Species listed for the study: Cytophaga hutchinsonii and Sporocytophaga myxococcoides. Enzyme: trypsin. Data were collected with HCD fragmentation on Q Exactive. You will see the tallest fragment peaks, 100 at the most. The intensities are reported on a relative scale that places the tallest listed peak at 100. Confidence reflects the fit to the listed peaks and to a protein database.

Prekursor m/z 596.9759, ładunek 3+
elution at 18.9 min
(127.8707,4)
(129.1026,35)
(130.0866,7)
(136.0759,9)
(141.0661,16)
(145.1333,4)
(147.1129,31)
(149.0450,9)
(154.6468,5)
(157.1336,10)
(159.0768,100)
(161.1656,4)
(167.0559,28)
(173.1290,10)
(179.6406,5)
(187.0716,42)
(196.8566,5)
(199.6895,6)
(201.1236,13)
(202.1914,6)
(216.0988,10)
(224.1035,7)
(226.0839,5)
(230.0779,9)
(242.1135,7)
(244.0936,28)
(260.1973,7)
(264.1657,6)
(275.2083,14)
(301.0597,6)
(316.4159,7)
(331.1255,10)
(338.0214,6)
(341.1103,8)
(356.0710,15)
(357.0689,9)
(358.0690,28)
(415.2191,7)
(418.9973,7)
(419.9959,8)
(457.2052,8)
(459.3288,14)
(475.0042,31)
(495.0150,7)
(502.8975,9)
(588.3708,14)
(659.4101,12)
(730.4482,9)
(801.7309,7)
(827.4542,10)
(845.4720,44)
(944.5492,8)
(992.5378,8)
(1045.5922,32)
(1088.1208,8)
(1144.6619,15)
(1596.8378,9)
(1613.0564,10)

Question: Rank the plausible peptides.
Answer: DATNDQVTVDAAEAIKK - 99%

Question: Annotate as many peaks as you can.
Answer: 147.1129 y1; 275.2083 y2; 459.3288 y4; 588.3708 y5; 659.4101 y6; 730.4482 y7; 845.4720 y8; 944.5492 y9; 1045.5922 y10; 1144.6619 y11; 187.0716 b2; 129.1026 y1-H2O; 130.0866 y1-NH3; 827.4542 y8-H2O; 159.0768 a2; 173.1290 internal-VT-CO; 201.1236 internal-VT; 216.0988 internal-TN; 230.0779 internal-ND; 244.0936 internal-DQ; 331.1255 internal-TND; 415.2191 internal-VTVD; 457.2052 internal-NDQV

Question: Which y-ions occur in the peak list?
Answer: y1, y2, y4, y5, y6, y7, y8, y9, y10 and y11.

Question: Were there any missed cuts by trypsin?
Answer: 1 altogether: after K16.

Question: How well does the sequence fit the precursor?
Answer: The calculated m/z comes out at 596.9707, for an error of +8.8 ppm.

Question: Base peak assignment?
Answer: Identity of m/z 159.0768: a2 - the first 2 residues (DA), charge 1+, minus CO.